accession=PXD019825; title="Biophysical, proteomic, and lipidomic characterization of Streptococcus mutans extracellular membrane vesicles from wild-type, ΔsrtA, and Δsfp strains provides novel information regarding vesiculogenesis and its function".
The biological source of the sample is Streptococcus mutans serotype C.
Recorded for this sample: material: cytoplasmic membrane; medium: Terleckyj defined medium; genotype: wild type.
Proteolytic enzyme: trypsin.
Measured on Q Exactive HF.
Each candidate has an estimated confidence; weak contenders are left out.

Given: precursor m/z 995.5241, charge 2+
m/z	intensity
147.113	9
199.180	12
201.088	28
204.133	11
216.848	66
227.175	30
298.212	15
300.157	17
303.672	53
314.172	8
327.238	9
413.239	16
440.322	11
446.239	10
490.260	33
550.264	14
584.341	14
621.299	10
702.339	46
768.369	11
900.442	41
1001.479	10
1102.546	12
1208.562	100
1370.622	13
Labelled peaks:
147.113	y1
204.133	y2
327.238	b3
440.322	b4
550.264	y6
621.299	y7
702.339	y14-18^2
768.369	y8
1208.562	y12
Putative peptide: VVKLENVPDEVFASGAMGK
Chance of being right: 90%
Modified residues: none
Monoisotopic mass: 1989.0241 Da
Mass error: +4.8 ppm
Intensity explained: 37%
Cleavages seen: 8 of 18
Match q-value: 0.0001
Neutral mass: 1989.034 Da
Order taken from the database: V1-K3, E5-V7, P8-V11, S14-M17